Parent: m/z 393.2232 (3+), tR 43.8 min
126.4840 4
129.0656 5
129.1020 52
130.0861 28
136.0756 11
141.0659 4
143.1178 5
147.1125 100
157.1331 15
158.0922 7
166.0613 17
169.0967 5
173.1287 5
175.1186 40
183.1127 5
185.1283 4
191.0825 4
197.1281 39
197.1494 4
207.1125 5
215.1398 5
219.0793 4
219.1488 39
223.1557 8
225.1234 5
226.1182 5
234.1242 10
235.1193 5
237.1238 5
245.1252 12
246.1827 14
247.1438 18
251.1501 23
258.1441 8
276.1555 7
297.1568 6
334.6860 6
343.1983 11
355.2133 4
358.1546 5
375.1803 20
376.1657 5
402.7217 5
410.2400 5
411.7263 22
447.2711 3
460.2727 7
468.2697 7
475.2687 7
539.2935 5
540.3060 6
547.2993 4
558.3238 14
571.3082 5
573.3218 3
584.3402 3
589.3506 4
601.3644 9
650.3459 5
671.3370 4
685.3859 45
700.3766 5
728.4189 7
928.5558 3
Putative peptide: ELIHPQAIEK (prob. 0.99)
Modified residues: none; Error: -2.1 ppm; Backbone bonds with an ion: 6 of 9; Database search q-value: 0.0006; Source protein: Arginyl-tRNA--protein transferase 1 (Ate1, A0A8C2MA08); Residues: 169-178; Precursor neutral mass: 1176.648 Da
Fragment annotation:
126.4840 4 ?
129.0656 5 ?
129.1020 52 y1-18
130.0861 28 y1-17
136.0756 11 ?
141.0659 4 ?
143.1178 5 ?
147.1125 100 y1
157.1331 15 ?
158.0922 7 ?
166.0613 17 ?
169.0967 5 ?
173.1287 5 ?
175.1186 40 ?
183.1127 5 ?
185.1283 4 ?
191.0825 4 ?
197.1281 39 ?
197.1494 4 ?
207.1125 5 ?
215.1398 5 a2
219.0793 4 ?
219.1488 39 ?
223.1557 8 ?
225.1234 5 b2-18
226.1182 5 ?
234.1242 10 ?
235.1193 5 ?
237.1238 5 ?
245.1252 12 ?
246.1827 14 ?
247.1438 18 b4(2+)
251.1501 23 ?
258.1441 8 y2-18
276.1555 7 y2
297.1568 6 int(PQA)
334.6860 6 y6-17(2+)
343.1983 11 y6(2+)
355.2133 4 ?
358.1546 5 ?
375.1803 20 ?
376.1657 5 ?
402.7217 5 y7-18(2+)
410.2400 5 int(PQAI)
411.7263 22 y7(2+)
447.2711 3 ?
460.2727 7 y4
468.2697 7 y8(2+)
475.2687 7 b4-18
539.2935 5 ?
540.3060 6 ?
547.2993 4 ?
558.3238 14 ?
571.3082 5 y5-17
573.3218 3 ?
584.3402 3 ?
589.3506 4 ?
601.3644 9 ?
650.3459 5 ?
671.3370 4 ?
685.3859 45 y6
700.3766 5 b6-18
728.4189 7 ?
928.5558 3 ?

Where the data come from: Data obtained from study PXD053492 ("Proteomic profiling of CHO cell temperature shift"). The analysed material came from Cricetulus griseus. The sample: strain: CHO-K1 (monoclonal antibody producing); material: cells; medium: SFM-II; treatment: 37 °C (no shift). Peptides were produced with trypsin as the protease. Recorded with HCD fragmentation (instrument: Orbitrap Eclipse).